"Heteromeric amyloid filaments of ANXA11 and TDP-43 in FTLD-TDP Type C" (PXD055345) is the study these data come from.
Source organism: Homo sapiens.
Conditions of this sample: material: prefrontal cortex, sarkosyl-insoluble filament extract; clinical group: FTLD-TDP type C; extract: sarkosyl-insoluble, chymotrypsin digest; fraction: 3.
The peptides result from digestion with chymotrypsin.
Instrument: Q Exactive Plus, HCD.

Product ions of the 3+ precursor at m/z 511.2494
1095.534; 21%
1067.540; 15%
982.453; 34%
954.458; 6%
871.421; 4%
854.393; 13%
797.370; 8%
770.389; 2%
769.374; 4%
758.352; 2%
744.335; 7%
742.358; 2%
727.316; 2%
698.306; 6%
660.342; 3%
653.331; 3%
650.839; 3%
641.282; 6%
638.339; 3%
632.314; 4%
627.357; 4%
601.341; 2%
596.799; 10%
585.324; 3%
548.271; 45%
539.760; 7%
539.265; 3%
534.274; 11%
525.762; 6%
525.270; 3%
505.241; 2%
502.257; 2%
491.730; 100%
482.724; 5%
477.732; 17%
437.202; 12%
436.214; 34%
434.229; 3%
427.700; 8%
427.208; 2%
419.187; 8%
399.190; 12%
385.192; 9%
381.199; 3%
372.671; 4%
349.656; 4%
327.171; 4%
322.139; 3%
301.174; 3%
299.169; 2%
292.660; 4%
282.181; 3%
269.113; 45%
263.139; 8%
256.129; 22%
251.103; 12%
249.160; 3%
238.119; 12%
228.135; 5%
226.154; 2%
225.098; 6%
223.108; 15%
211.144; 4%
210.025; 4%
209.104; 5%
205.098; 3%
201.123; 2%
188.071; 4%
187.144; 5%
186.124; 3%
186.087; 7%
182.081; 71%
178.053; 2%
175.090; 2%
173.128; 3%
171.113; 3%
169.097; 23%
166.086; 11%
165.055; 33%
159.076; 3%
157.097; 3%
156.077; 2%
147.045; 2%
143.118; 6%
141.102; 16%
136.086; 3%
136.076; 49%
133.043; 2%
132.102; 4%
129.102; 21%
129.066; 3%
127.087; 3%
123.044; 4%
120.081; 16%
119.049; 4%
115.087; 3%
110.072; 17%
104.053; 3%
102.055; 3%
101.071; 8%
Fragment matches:
491.730 → b9²⁺
182.081 → y1
136.076 → imm(Y)
548.271 → b10²⁺
269.113 → y2
982.453 → b9
169.097 → internal PA
256.129 → internal PAS
1095.534 → b10
129.102 → internal GV-CO
110.072 → imm(H)
141.102 → internal PA-CO
1067.540 → a10
854.393 → b8
437.202 → y4
251.103 → y2-H2O
399.190 → b7²⁺
238.119 → internal PAS-H2O
596.799 → b11²⁺
797.370 → b7
101.071 → imm(Q)
427.700 → b8²⁺
539.760 → b10-NH3²⁺
186.087 → internal GQ
641.282 → b5
698.306 → b6
225.098 → b2
954.458 → a9
482.724 → b9-H2O²⁺
211.144 → internal LP
632.314 → b12²⁺
349.656 → b6²⁺
769.374 → a7
159.076 → internal AS
102.055 → imm(E)
322.139 → y3-H2O
157.097 → internal GV
539.265 → b10-H2O²⁺
381.199 → b3
104.053 → imm(M)
282.181 → internal LPA
299.169 → internal GQL
505.241 → parent-H2O³⁺
Leading candidate: SHRMEGVGQLPASY
How sure: confident
Mods: none
Elemental formula: C65H102N20O21S
Calculated mass: 1530.7249 Da
Error: +1.0 ppm
Intensity explained: 68%
Bonds covered: 11 of 13
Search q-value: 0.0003
Source protein: Double-stranded RNA-specific editase B2 (ADARB2, Q9NS39)
Cleavage: one end was not made by the enzyme
Order not shown by the fragments: S1-H2, M4-E5